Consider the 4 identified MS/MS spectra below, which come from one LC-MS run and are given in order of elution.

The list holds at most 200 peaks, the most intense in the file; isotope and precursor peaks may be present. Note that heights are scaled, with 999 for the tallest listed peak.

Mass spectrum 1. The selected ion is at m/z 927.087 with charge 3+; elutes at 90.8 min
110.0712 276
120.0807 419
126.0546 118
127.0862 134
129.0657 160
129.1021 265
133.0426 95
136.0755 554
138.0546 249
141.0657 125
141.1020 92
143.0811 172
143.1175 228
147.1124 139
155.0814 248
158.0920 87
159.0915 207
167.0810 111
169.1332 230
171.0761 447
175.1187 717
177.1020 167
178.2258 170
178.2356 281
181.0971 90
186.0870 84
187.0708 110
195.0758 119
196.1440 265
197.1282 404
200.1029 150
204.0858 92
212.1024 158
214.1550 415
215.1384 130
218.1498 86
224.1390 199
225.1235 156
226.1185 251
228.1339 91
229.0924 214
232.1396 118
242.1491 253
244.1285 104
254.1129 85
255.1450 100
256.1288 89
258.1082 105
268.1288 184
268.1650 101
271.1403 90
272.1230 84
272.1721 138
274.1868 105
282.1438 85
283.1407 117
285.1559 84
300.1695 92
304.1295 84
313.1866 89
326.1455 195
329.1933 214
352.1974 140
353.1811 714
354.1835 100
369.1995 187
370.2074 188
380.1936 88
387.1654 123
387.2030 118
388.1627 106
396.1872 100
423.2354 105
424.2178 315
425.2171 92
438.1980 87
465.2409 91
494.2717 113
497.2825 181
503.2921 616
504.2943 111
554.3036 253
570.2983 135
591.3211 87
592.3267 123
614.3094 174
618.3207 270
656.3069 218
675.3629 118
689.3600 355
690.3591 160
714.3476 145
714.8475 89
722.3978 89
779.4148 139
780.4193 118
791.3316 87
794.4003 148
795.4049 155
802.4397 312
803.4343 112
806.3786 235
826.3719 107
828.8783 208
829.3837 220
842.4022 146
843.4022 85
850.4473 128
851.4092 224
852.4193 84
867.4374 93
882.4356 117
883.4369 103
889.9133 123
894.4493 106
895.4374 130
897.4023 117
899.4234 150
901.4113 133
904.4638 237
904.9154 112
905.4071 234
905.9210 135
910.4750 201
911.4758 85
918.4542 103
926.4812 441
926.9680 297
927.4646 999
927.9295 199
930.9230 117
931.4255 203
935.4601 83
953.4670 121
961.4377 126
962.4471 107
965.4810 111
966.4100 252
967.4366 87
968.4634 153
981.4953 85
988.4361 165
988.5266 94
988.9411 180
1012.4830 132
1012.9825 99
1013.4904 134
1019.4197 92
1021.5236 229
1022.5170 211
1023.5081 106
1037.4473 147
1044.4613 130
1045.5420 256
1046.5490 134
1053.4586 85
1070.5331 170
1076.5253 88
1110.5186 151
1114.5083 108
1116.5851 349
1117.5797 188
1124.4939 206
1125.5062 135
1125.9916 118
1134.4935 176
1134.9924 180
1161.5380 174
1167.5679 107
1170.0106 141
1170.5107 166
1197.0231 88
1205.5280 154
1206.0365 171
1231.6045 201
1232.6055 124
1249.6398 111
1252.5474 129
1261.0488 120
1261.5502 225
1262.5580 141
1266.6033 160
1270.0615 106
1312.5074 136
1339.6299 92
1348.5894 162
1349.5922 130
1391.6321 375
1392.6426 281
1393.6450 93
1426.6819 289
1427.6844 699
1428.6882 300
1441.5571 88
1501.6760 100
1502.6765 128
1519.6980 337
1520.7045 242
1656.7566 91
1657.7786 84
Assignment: QLQAAYEDGFHQC(cam)DAGWLADQTVR (prob. 0.99)
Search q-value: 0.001
Observed mass: 2778.239 Da
Specificity: one end was not made by the enzyme
Fragment ions: 175.1187 is y1 +R | 274.1868 is y2 +V | 503.2921 is y4 +QT | 618.3207 is y5 +D | 689.3600 is y6 +A | 802.4397 is y7 +L | 988.5266 is y8 +W | 1045.5420 is y9 +G | 1116.5851 is y10 +A | 1231.6045 is y11 +D | 1391.6321 is y12 +C(cam) | 1519.6980 is y13 +Q | 1656.7566 is y14 +H | 828.8783 is y14++ | 930.9230 is y16++ +GF | 988.4361 is y17++ +D | 1134.4935 is y19++ +YE | 1170.0106 is y20++ +A | 1205.5280 is y21++ +A | 242.1491 is b2 +QL | 370.2074 is b3 +Q | 158.0920 is y1-NH3 | 1501.6760 is y13-H2O | 1502.6765 is y13-NH3 | 1197.0231 is y21-NH3++ | 1261.0488 is y22-NH3++ | 224.1390 is b2-H2O | 225.1235 is b2-NH3 | 352.1974 is b3-H2O | 353.1811 is b3-NH3 | 423.2354 is b4-H2O | 424.2178 is b4-NH3 | 494.2717 is b5-H2O | 901.4113 is b8-H2O | 1037.4473 is b18-NH3++ | 214.1550 is a2 | 129.0657 is int(AG) | 143.0811 is int(AA) | 187.0708 is int(DA) | 200.1029 is int(QA) | 271.1403 is int(QAA) | 300.1695 is int(WL) | 313.1866 is int(LQA) | 110.0712 is imm. H | 120.0807 is imm. F | 133.0426 is imm. C(cam) | 136.0755 is imm. Y | 159.0915 is imm. W | 354.1835 is b3-NH3 iso1 | 425.2171 is b4-NH3 iso1 | 504.2943 is y4 iso1 | 690.3591 is y6 iso1 | 829.3837 is y14++ iso1 | 931.4255 is y16++ iso1 | 988.9411 is y17++ iso1 | 1046.5490 is y9 iso1 | 1117.5797 is y10 iso1 | 1134.9924 is y19++ iso1 | 1170.5107 is y20++ iso1 | 1206.0365 is y21++ iso1 | 1232.6055 is y11 iso1 | 1261.5502 is y22-NH3++ iso1 | 1392.6426 is y12 iso1 | 1393.6450 is y12 iso2 | 1520.7045 is y13 iso1

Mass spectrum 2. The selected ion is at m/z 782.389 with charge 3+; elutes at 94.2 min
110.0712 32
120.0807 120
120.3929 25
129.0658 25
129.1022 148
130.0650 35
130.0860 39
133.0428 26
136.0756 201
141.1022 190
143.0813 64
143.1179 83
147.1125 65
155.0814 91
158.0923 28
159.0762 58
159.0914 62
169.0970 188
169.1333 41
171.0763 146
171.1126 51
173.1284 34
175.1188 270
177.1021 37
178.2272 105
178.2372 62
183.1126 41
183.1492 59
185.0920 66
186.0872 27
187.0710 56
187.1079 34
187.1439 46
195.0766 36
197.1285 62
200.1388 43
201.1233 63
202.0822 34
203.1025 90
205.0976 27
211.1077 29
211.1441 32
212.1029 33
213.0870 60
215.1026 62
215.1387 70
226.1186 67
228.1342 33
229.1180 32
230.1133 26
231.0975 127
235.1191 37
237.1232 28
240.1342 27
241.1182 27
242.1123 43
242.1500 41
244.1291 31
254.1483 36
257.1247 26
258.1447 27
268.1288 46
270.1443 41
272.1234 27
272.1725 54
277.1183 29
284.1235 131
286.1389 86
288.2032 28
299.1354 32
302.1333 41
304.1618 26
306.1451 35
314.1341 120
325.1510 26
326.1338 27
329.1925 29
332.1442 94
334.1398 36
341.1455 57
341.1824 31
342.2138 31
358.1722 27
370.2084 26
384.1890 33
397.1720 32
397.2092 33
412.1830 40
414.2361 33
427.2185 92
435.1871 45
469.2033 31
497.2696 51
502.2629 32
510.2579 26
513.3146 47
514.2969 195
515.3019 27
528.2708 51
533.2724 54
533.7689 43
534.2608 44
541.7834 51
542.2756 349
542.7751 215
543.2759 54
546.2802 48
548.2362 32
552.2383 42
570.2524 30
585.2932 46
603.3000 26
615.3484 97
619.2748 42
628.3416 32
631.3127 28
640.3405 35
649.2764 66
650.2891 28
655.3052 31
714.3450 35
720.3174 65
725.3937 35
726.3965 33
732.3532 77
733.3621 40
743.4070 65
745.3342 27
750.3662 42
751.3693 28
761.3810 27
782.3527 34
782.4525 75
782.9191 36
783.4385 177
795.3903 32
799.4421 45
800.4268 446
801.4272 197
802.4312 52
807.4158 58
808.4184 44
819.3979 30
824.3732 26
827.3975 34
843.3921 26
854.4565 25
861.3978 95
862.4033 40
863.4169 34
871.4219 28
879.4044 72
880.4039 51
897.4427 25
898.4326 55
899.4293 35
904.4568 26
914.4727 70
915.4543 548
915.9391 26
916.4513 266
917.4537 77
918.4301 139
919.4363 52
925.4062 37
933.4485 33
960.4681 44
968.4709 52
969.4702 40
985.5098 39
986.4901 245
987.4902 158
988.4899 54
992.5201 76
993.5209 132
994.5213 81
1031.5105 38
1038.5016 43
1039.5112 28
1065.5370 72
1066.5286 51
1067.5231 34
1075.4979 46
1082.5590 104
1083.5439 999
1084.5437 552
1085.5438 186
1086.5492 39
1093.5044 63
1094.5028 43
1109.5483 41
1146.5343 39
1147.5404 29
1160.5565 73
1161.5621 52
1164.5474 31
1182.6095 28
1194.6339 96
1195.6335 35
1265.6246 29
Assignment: TETITGFQVDAVPAN(deam)GQTPIQ(deam)R (prob. 0.98)
Observed mass: 2344.145 Da
Fragment ions: 175.1188 is y1 +R | 304.1618 is y2 +Q(deam) | 514.2969 is y4 +PI | 615.3484 is y5 +T | 743.4070 is y6 +Q | 800.4268 is y7 +G | 915.4543 is y8 +N(deam) | 986.4901 is y9 +A | 1083.5439 is y10 +P | 542.2756 is y10++ | 1182.6095 is y11 +V | 231.0975 is b2 +TE | 332.1442 is b3 +T | 546.2802 is b5 +IT | 603.3000 is b6 +G | 750.3662 is b7 +F | 158.0923 is y1-NH3 | 497.2696 is y4-NH3 | 725.3937 is y6-H2O | 897.4427 is y8-H2O | 898.4326 is y8-NH3 | 968.4709 is y9-H2O | 1065.5370 is y10-H2O | 533.2724 is y10-H2O++ | 213.0870 is b2-H2O | 314.1341 is b3-H2O | 427.2185 is b4-H2O | 528.2708 is b5-H2O | 585.2932 is b6-H2O | 732.3532 is b7-H2O | 861.3978 is b8-NH3 | 960.4681 is b9-NH3 | 1075.4979 is b10-NH3 | 1146.5343 is b11-NH3 | 203.1025 is a2 | 141.1022 is int(PA-CO) | 143.1179 is int(AV-CO) | 159.0762 is int(TG) | 169.0970 is int(PA) | 169.1333 is int(VP-CO) | 171.1126 is int(AV) | 177.1021 is int(GF-CO) | 183.1492 is int(PI-CO) | 186.0872 is int(GQ) | 187.0710 is int(DA) | 187.1079 is int(VD-CO) | 187.1439 is int(TI-CO) | 197.1285 is int(VP) | 200.1388 is int(QV-CO) | 205.0976 is int(GF) | 211.1441 is int(PI) | 212.1029 is int(QT-H2O) | 215.1026 is int(VD) | 215.1387 is int(TI) | 228.1342 is int(QV) | 230.1133 is int(QT) | 284.1235 is int(PAN(deam)) | 286.1389 is int(VDA) | 306.1451 is int(TGF) | 341.1455 is int(PAN(deam)G) | 384.1890 is int(GQTP) | 469.2033 is int(PAN(deam)GQ) | 570.2524 is int(PAN(deam)GQT) | 120.0807 is imm. F | 515.3019 is y4 iso1 | 533.7689 is y10-H2O++ iso1 | 542.7751 is y10++ iso1 | 543.2759 is y10++ iso2 | 726.3965 is y6-H2O iso1 | 733.3621 is b7-H2O iso1 | 751.3693 is b7 iso1 | 801.4272 is y7 iso1 | 802.4312 is y7 iso2 | 862.4033 is b8-NH3 iso1 | 899.4293 is y8-NH3 iso1 | 916.4513 is y8 iso1 | 917.4537 is y8 iso2 | 969.4702 is y9-H2O iso1 | 987.4902 is y9 iso1 | 988.4899 is y9 iso2 | 1084.5437 is y10 iso1 | 1085.5438 is y10 iso2 | 1086.5492 is y10 iso3 | 1147.5404 is b11-NH3 iso1

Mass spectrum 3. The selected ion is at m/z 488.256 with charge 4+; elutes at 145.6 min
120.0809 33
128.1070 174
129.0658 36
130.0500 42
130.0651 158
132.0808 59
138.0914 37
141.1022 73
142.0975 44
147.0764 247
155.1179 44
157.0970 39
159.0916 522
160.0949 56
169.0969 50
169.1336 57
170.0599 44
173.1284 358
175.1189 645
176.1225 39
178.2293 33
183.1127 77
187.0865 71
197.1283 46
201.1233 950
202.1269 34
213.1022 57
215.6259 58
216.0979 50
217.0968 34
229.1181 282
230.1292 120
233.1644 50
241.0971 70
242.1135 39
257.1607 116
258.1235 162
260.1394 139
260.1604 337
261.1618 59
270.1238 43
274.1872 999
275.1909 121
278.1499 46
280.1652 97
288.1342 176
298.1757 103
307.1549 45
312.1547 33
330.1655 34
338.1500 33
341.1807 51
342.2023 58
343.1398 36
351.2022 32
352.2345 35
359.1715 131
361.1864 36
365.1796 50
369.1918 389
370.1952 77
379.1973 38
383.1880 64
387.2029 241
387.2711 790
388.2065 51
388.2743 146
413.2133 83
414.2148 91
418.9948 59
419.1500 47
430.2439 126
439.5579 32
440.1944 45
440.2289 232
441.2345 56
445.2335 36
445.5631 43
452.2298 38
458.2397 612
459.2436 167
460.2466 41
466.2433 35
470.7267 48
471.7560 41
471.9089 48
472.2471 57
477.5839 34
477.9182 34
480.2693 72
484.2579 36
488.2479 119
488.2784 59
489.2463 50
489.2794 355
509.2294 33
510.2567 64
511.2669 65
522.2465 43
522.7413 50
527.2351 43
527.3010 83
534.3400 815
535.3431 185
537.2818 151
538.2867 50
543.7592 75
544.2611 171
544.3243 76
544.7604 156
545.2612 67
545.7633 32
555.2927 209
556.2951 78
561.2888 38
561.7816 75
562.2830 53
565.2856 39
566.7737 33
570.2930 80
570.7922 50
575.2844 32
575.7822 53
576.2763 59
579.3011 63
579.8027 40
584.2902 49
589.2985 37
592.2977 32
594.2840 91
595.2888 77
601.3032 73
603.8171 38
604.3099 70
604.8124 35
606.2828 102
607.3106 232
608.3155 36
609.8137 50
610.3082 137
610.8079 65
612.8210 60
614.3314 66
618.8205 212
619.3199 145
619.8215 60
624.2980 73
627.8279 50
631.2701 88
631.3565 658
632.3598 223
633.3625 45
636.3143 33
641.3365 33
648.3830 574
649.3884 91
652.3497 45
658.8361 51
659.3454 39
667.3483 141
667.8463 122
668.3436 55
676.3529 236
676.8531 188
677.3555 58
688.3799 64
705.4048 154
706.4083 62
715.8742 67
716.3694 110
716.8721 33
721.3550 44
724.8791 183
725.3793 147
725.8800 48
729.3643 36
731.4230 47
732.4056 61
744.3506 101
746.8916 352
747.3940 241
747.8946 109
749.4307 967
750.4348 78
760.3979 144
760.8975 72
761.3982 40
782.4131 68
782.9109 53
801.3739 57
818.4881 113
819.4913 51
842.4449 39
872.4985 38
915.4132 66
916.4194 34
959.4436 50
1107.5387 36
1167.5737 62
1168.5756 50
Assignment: VTWAPPPSIDLTNFLVR and an aluminium ion in place of three protons (+23.958 Da), position not fixed by the fragments (prob. 0.90)
Observed mass: 1948.995 Da
Fragment ions: 175.1189 is y1 +R | 274.1872 is y2 +V | 387.2711 is y3 +L | 534.3400 is y4 +F | 648.3830 is y5 +N | 749.4307 is y6 +T | 746.8916 is y13++ | 782.4131 is y14++ +A | 201.1233 is b2 +VT | 387.2029 is b3 +W | 458.2397 is b4 +A | 555.2927 is b5 +P | 652.3497 is b6 +P | 257.1607 is y2-NH3 | 631.3565 is y5-NH3 | 731.4230 is y6-H2O | 732.4056 is y6-NH3 | 183.1127 is b2-H2O | 369.1918 is b3-H2O | 440.2289 is b4-H2O | 537.2818 is b5-H2O | 173.1284 is a2 | 430.2439 is a4 | 527.3010 is a5 | 141.1022 is int(AP-CO) | 169.0969 is int(AP) | 216.0979 is int(TN) | 230.1292 is int(WA-CO) | 233.1644 is int(FL-CO) | 258.1235 is int(WA) | 260.1394 is int(TW-CO) | 261.1618 is int(FL) | 270.1238 is int(TW-H2O) | 280.1652 is int(PSI-H2O) | 288.1342 is int(TW) | 298.1757 is int(PSI) | 359.1715 is int(TWA) | 379.1973 is int(PPPS) | 452.2298 is int(WAPP) | 631.2701 is int(PPPSID(al)) | 120.0809 is imm. F | 159.0916 is imm. W | 160.0949 is imm. W iso1 | 176.1225 is y1 iso1 | 202.1269 is b2 iso1 | 275.1909 is y2 iso1 | 370.1952 is b3-H2O iso1 | 388.2065 is b3 iso1 | 388.2743 is y3 iso1 | 441.2345 is b4-H2O iso1 | 459.2436 is b4 iso1 | 460.2466 is b4 iso2 | 535.3431 is y4 iso1 | 538.2867 is b5-H2O iso1 | 556.2951 is b5 iso1 | 632.3598 is y5-NH3 iso1 | 633.3625 is y5-NH3 iso2 | 649.3884 is y5 iso1 | 747.3940 is y13++ iso1 | 747.8946 is y13++ iso2 | 750.4348 is y6 iso1 | 782.9109 is y14++ iso1

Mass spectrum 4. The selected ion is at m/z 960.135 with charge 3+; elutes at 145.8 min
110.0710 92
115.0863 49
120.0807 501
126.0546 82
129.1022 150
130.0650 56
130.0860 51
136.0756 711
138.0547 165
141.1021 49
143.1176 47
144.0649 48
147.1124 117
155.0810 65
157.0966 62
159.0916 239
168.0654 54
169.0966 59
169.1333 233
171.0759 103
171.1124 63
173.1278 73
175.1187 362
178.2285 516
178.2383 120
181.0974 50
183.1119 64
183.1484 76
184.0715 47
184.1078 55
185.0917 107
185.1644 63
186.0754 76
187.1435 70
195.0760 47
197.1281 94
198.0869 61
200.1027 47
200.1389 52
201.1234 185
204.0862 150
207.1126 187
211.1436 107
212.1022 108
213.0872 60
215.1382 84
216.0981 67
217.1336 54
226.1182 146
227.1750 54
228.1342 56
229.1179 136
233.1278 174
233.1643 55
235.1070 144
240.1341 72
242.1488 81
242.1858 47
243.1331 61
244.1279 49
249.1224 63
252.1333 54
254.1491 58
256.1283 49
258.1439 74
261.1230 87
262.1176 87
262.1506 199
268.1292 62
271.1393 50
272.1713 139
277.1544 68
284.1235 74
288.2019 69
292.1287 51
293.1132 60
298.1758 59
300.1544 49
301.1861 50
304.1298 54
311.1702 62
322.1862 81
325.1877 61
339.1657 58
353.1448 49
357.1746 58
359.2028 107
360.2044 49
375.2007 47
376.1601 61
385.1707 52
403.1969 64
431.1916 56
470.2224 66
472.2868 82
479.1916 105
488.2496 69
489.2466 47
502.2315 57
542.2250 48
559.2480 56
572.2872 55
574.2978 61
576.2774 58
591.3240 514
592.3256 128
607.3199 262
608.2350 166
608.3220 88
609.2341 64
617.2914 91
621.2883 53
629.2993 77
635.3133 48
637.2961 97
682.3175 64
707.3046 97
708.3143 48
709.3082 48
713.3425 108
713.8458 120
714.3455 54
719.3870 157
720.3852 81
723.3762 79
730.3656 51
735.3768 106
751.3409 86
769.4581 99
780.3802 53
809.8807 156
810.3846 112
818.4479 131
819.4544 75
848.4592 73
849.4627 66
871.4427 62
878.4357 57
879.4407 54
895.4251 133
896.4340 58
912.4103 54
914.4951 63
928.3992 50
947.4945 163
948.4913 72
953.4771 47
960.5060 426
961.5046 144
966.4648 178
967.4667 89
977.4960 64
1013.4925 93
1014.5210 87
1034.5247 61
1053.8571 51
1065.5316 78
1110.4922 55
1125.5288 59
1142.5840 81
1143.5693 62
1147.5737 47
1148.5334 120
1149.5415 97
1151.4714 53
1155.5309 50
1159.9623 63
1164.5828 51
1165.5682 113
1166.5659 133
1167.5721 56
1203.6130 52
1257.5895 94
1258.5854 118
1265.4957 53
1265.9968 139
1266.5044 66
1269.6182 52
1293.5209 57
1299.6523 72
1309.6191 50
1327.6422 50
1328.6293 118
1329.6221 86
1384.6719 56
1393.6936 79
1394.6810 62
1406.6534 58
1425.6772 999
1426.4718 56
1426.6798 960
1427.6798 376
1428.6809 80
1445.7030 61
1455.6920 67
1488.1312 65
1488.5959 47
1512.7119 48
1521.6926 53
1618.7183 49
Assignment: AYYNGISLFNNPVPYW(diox)EVQPATFR (prob. 0.90)
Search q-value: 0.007
Observed mass: 2877.383 Da
Fragment ions: 175.1187 is y1 +R | 322.1862 is y2 +F | 591.3240 is y5 +PAT | 719.3870 is y6 +Q | 818.4479 is y7 +V | 947.4945 is y8 +E | 1165.5682 is y9 +W(diox) | 1328.6293 is y10 +Y | 1425.6772 is y11 +P | 713.3425 is y11++ | 235.1070 is b2 +AY | 682.3175 is b6 | 1257.5895 is b11 | 574.2978 is y5-NH3 | 1148.5334 is y9-NH3 | 751.3409 is b7-H2O | 1125.5288 is b10-H2O | 207.1126 is a2 | 240.1341 is int(GIS-H2O) | 258.1439 is int(GIS) | 311.1702 is int(NPV) | 325.1877 is int(VQP) | 339.1657 is int(EVQ-H2O) | 357.1746 is int(EVQ) | 375.2007 is int(LFN) | 376.1601 is int(FNN) | 479.1916 is int(PYW(diox)) | 489.2466 is int(LFNN) | 608.2350 is int(PYW(diox)E) | 707.3046 is int(PYW(diox)EV) | 120.0807 is imm. F | 136.0756 is imm. Y | 159.0916 is imm. W | 592.3256 is y5 iso1 | 609.2341 is int(PYW(diox)E) iso1 | 708.3143 is int(PYW(diox)EV) iso1 | 713.8458 is y11++ iso1 | 714.3455 is y11++ iso2 | 720.3852 is y6 iso1 | 819.4544 is y7 iso1 | 948.4913 is y8 iso1 | 1149.5415 is y9-NH3 iso1 | 1166.5659 is y9 iso1 | 1167.5721 is y9 iso2 | 1258.5854 is b11 iso1 | 1329.6221 is y10 iso1 | 1426.6798 is y11 iso1 | 1427.6798 is y11 iso2 | 1428.6809 is y11 iso3

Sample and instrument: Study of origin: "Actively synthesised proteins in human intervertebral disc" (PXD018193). Species: Homo sapiens. Experimental condition: material: annulus fibrosus; treatment: ex vivo explant culture with heavy arginine and lysine in hypoxia (1% oxygen); time: 7 days; medium: arginine- and lysine-free alpha-MEM with 10% dialysed FBS, Arg6 and Lys4. Digestion was done with trypsin. Acquired on Orbitrap Fusion Lumos with HCD.